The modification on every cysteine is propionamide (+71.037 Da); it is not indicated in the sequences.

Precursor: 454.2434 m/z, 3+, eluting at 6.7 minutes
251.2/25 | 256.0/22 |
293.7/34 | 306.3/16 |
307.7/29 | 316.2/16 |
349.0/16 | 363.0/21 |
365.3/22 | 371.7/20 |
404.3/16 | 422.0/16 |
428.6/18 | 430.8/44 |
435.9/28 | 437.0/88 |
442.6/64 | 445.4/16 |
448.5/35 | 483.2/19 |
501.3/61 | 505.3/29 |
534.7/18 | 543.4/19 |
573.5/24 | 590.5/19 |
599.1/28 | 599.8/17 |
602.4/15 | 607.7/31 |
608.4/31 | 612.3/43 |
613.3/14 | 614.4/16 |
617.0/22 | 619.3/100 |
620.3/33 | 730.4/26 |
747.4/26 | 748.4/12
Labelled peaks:
- b4²⁺, 251.2
- b5²⁺, 307.7
- b6²⁺, 371.7
- y3, 404.3
- y7²⁺, 430.8
- p-H2O³⁺, 448.5
- b4-H2O, 483.2
- b4, 501.3
- y4, 505.3
- b9²⁺, 543.4
- b10²⁺, 607.7
- b5, 614.4
- y5, 619.3
- y5+i, 620.3
- y6, 747.4
- y6+i, 748.4
Suggested sequence: RKTDIQNTQEK
Confidence: firm
Runners-up: none close
Mods: none | Precursor mass error: -1.7 ppm | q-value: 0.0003 | Measured neutral mass: 1359.708 Da | Order taken from the database: R1-D4

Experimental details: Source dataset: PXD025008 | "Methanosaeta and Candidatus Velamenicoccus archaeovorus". Conditions of this sample: run type: fraction series; organism: Methanosaeta and Candidatus Velamenicoccus archaeovorus (enrichment culture); material: cells; medium: methanogenic medium with limonene as carbon source; extract: 10 000 S pellet (10kS cells); fraction: gel slice 10. Digested with trypsin. Which instrument and fragmentation? LTQ Orbitrap Velos and CID. Expect fragment mass errors of up to 0.5 m/z.